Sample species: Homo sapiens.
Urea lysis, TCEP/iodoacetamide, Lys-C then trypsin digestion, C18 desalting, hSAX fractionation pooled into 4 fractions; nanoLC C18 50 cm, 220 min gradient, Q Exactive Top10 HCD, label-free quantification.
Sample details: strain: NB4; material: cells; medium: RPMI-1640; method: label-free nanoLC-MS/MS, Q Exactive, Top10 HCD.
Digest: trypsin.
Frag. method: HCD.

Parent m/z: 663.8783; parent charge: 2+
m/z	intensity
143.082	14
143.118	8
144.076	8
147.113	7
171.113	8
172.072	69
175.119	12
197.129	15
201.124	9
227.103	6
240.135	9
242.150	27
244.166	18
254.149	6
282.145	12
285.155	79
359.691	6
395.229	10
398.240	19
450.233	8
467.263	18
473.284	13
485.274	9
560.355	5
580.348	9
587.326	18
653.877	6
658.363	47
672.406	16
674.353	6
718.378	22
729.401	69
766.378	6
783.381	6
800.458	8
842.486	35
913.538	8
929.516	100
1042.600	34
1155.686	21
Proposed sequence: [+43.0058]-QLLSLAANGIQR 99%
Mods: carbamylation on the N-terminus
Chemical formula: C56H99N19O18
Monoisotopic mass: 1325.7415 Da
Precursor error: +0.4 ppm
Matched intensity: 78%
Bond coverage: 9 of 11
Protein: Nucleoporin p58/p45 (NUP58, Q9BVL2)
Position in protein: 292-303
Protein's organism: Homo sapiens
Measured neutral mass: 1325.742 Da
Peak labels: 175.119 = y1, 473.284 = y4, 587.326 = y5, 658.363 = y6, 729.401 = y7, 842.486 = y8, 929.516 = y9, 1042.600 = y10, 1155.686 = y11, 172.072 = b1, 285.155 = b2, 398.240 = b3, 485.274 = b4, 467.263 = b4-H2O, 580.348 = b5-H2O, 144.076 = a1, 143.082 = int AA, 143.118 = int GI-CO, 171.113 = int GI, 201.124 = int LS, 242.150 = int IQ